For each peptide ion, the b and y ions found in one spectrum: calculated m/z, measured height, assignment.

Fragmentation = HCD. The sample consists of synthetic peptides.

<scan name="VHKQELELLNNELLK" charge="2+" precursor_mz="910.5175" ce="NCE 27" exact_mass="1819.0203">
<peak_mz>237.135 260.197 365.230 493.288 622.331 724.381 730.409 735.415 780.923 792.454 837.465 843.493 860.983 864.457 956.578 977.541 1085.620 1090.625 1198.704 1327.747 1455.805 1583.900</peak_mz>
<rel>61 11 20 22 16 36 22 27 26 100 27 11 69 19 18 19 27 11 24 24 36 20</rel>
<assignment>"b2" "y2" "b3" "b4" "b5" "b12++" "y6" "b6" "b13++" "y13++" "b14++" "y7" "y14++" "b7" "y8" "b8" "y9" "b9" "y10" "y11" "y12" "y13"</assignment>
</scan>

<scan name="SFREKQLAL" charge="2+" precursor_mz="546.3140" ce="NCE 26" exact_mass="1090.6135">
<peak_mz>203.139 388.706 445.248 480.767 648.346 776.405 889.489</peak_mz>
<rel>18 9 55 100 18 18 18</rel>
<assignment>"y2" "b6++" "b7++" "b8++" "b5" "b6" "b7"</assignment>
</scan>

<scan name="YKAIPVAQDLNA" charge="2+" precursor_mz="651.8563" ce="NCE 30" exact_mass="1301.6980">
<peak_mz>204.098 292.166 317.182 363.203 372.226 432.209 436.255 476.287 493.769 550.311 560.267 573.340 607.332 631.305 672.408 743.445 827.426 871.504 940.510 986.531 1099.615</peak_mz>
<rel>55 9 8 33 2 5 6 100 22 4 7 7 4 5 27 19 32 13 11 48 16</rel>
<assignment>"y2" "b2" "y3" "b3" "b7++" "y4" "b8++" "b4" "b9++" "b10++" "y5" "b5" "b11++" "y6" "b6" "b7" "y8" "b8" "y9" "b9" "b10"</assignment>
</scan>

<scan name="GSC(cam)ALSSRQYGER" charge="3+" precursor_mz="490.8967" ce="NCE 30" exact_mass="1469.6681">
<peak_mz>145.061 175.119 305.091 361.183 376.129 448.223 491.739 524.246 548.281 583.799 652.305 663.815</peak_mz>
<rel>9 8 4 3 3 10 52 2 100 100 2 68</rel>
<assignment>"b2" "y1" "b3" "y3" "b4" "y7++" "y8++" "y4" "y9++" "y10++" "y5" "y11++"</assignment>
</scan>

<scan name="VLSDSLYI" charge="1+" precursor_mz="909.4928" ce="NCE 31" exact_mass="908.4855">
<peak_mz>213.160 295.165 300.192 415.219 502.251 615.335</peak_mz>
<rel>69 66 54 38 100 34</rel>
<assignment>"b2" "y2" "b3" "b4" "b5" "b6"</assignment>
</scan>

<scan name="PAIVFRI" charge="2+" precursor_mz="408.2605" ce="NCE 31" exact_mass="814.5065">
<peak_mz>169.097 282.181 288.203 381.250 435.271 534.340 647.424 718.461</peak_mz>
<rel>59 9 3 1 18 83 76 100</rel>
<assignment>"b2" "b3" "y2" "b4" "y3" "y4" "y5" "y6"</assignment>
</scan>

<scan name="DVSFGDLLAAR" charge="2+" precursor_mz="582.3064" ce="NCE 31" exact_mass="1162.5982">
<peak_mz>175.119 215.103 246.156 302.135 317.193 430.277 431.743 475.259 543.361 658.388 715.410 862.478 949.510</peak_mz>
<rel>8 48 7 21 18 19 4 2 25 16 100 40 94</rel>
<assignment>"y1" "b2" "y2" "b3" "y3" "y4" "y8++" "y9++" "y5" "y6" "y7" "y8" "y9"</assignment>
</scan>